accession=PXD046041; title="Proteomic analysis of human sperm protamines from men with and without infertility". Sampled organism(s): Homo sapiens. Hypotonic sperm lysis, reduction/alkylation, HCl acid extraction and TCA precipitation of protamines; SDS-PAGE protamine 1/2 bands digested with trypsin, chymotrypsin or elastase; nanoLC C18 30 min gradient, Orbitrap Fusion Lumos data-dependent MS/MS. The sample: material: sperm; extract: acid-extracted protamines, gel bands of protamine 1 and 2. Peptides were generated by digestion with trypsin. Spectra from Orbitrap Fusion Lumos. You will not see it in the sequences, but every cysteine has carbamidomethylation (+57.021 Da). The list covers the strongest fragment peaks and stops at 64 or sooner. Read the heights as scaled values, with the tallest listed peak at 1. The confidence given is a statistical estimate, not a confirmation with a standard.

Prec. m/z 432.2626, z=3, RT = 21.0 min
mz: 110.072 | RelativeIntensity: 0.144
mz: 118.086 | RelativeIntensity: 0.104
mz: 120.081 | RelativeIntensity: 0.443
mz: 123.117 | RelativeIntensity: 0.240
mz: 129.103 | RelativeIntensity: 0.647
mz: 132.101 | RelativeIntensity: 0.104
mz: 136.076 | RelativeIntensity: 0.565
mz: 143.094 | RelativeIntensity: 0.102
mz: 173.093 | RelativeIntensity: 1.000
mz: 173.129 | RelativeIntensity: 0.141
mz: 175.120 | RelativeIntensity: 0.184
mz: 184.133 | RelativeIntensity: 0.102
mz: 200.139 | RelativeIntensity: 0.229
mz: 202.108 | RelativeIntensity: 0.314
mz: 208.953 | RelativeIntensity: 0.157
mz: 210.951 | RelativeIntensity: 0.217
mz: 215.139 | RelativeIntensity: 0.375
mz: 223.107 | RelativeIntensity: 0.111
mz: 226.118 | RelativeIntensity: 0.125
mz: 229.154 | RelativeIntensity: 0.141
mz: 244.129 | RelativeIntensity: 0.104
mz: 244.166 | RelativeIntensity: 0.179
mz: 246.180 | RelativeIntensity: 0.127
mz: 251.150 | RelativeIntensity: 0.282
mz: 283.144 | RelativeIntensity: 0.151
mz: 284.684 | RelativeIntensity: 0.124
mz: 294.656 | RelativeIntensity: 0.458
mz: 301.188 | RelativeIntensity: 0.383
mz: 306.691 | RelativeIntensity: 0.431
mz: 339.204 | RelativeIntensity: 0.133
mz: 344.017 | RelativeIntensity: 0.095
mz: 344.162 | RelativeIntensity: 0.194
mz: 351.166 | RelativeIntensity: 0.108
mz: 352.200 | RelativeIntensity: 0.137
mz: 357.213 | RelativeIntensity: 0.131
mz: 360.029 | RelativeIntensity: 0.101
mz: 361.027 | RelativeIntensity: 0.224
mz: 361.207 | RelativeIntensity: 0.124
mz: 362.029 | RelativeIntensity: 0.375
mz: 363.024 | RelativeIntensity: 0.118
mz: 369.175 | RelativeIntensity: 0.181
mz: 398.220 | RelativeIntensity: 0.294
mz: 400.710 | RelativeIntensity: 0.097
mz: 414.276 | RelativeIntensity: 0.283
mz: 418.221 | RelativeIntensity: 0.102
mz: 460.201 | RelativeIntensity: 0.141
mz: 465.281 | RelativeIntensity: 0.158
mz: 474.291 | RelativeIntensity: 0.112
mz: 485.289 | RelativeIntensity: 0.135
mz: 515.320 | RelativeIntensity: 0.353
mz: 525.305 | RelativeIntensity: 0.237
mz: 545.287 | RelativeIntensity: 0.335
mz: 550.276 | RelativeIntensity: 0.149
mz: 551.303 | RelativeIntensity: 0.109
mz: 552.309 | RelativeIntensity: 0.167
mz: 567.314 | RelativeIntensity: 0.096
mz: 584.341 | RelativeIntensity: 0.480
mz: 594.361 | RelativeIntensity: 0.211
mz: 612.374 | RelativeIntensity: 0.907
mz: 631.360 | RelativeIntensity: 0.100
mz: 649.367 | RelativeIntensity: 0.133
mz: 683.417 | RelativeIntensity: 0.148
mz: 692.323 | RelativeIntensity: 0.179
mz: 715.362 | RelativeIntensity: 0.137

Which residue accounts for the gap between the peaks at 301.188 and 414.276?
The distance between the peaks is 113.088, which fits the residue mass of leucine or isoleucine (L/I), 113.084.

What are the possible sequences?
- NLKIDVPTLGPK - firm

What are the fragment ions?
129.10 y1-H2O, 200.14 a2, 244.17 y2, 301.19 y3, 306.69 y6++, 339.20 b3-NH3, 357.21 internal KID, 414.28 y4, 515.32 y5, 567.31 b5-NH3, 584.34 b5, 594.36 y6-H2O, 612.37 y6, 683.42 b6